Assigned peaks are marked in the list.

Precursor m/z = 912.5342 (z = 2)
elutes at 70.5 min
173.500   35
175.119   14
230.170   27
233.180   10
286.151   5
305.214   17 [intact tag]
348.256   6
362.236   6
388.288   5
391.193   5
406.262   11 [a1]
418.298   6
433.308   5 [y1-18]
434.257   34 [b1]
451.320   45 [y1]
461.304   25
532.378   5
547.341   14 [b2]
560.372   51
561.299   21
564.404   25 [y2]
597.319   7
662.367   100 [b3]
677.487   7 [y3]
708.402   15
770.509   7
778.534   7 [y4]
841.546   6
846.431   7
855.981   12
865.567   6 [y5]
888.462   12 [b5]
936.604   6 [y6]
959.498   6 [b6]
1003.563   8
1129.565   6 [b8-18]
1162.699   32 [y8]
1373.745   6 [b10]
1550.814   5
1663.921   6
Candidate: (+304.21)-ELDPEASTILK(+304.21), very strong
PTMs: a TMTpro tag on the N-terminus and a TMTpro tag on K11; Mass error: +0.1 ppm; Bonds covered: 9 of 10; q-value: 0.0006; From protein: Protein unc-13 homolog C (Unc13c, Q62770); Protein positions: 1809-1819

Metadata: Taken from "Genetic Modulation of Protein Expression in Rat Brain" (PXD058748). The sample under study is from Rattus norvegicus. Enzymatic digestion was performed using trypsin. Acquisition: HCD on Orbitrap Fusion.